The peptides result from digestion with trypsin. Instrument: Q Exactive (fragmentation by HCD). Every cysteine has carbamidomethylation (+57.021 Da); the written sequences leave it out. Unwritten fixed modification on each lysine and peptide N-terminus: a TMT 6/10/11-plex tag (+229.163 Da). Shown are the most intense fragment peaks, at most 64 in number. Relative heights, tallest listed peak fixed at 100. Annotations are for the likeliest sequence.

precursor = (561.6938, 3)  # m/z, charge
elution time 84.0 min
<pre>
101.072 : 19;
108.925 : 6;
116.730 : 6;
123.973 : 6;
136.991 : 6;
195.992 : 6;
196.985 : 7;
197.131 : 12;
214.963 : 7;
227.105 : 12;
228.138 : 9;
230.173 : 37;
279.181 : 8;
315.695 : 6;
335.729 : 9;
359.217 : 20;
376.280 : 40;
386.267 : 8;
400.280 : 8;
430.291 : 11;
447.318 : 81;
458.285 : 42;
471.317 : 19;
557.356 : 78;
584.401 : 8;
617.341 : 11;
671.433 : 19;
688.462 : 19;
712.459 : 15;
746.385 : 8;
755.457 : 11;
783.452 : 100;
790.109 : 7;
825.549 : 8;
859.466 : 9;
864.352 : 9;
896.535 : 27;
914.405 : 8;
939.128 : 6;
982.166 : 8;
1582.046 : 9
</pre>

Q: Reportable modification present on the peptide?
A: Negative.

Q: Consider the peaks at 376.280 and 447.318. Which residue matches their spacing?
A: Here the gap is 71.038, a match for alanine (A) with its residue mass of 71.037.

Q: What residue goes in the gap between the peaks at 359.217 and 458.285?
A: With a residue mass of 99.068, valine (V) matches the gap of 99.068.

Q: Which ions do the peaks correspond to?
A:
y1 +K 376.28
y2 +A 447.32
y4 +QL 688.46
b1 +E 359.22
b2 +V 458.29
b3 +V 557.36
b5 +PE 783.45
b6 +L 896.54
y4-17 671.43
a2 430.29
a5 755.46
int VP 197.13
int PE 227.11
int VQ 228.14
imm Q 101.07
whole tag 230.17

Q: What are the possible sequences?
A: EVVPELVQLAK, near certain